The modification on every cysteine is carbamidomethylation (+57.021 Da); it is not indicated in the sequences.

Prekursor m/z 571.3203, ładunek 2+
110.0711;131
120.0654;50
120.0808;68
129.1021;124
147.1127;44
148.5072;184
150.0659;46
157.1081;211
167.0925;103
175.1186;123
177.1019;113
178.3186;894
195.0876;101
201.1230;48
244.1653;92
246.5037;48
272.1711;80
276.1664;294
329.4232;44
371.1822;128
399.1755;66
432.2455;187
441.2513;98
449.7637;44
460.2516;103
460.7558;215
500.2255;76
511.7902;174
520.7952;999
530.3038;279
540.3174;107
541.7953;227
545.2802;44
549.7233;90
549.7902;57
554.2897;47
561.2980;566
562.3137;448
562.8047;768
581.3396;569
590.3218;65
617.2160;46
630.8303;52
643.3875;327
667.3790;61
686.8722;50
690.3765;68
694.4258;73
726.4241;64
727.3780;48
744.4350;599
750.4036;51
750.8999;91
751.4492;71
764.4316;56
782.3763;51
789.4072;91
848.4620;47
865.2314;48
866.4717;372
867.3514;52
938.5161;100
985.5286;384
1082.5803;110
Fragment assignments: y1 120.0654; y2 276.1664; y5 561.2980; y7 789.4072; y9 985.5286; b5 581.3396; b6 694.4258; b7 751.4492; b8 866.4717; b9^2+ 511.7902; b8-H2O 848.4620; p-H2O^2+ 562.3137; p-NH3^2+ 562.8047
First choice: RPVLDLGDRT [near certain, 99%]
Formula: C48H84N16O16; Explained intensity: 35%; Bond coverage: 7 of 9; Cleavage: one end was not made by the enzyme; Order not shown by the fragments: P2-V3, L4-D5

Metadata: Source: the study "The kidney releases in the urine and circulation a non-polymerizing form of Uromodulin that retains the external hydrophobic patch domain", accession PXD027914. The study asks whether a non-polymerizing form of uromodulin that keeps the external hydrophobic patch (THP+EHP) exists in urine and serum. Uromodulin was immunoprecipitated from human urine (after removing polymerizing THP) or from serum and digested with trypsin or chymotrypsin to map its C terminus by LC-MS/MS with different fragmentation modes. Sample conditions: organism: Homo sapiens; method: Orbitrap Fusion Lumos, trypsin digest, EThcD. Cleavage enzyme: trypsin. Fragmentation by HCD.